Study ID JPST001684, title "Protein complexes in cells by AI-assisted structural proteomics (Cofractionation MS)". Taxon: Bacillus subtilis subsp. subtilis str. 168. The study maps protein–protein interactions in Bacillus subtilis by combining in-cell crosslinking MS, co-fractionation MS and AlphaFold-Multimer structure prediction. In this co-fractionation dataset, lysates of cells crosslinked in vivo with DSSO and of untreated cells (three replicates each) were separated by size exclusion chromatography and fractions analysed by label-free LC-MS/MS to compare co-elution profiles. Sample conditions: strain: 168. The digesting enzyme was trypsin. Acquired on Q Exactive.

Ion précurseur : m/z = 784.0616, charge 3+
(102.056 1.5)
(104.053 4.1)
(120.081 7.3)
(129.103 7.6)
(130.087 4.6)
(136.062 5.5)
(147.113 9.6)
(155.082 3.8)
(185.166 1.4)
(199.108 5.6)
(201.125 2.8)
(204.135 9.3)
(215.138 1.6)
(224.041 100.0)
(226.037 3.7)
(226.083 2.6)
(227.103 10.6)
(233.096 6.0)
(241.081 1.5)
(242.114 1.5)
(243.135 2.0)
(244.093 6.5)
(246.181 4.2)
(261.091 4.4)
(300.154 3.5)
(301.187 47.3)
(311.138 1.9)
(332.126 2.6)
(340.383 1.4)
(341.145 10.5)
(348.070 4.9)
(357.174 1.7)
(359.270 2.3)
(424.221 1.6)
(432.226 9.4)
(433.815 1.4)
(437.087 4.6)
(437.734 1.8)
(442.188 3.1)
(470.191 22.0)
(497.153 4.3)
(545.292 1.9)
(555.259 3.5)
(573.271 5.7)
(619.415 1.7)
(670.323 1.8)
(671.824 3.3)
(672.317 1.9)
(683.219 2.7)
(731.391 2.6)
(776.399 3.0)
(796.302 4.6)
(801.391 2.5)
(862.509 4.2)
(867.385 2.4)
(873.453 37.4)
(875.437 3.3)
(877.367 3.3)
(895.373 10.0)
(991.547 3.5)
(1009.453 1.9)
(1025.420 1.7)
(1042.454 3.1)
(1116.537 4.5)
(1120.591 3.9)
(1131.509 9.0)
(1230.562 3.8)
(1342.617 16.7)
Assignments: y1 at 147.113 | b10 at 1131.509 | y1-18 at 129.103 | immonium F at 120.081 | internal GAD at 244.093 | a2 at 233.096 | y1-17 at 130.087 | b2 at 261.091 | y2 at 246.181 | y8 at 862.509 | immonium M at 104.053 | y10 at 1120.591 | b11 at 1230.562 | y9 at 991.547 | y16^2 at 875.437 | b3 at 332.126 | b7 at 801.391 | y3 at 359.270 | b6-17^2 at 357.174 | y5 at 619.415 | immonium E at 102.056
Best hit: MEALREAQSDVEEGADFLIVK (prob. 99%)
Modifications: none
Theoretical neutral mass: 2349.1522 Da
Mass error: +4.6 ppm
Bond coverage: 12 of 20
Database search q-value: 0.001
Species: Bacillus subtilis
Order not fixed by the main ion series: M1-E2, L4-R5, E6-A7, Q8-D10, G14-D16, F17-L18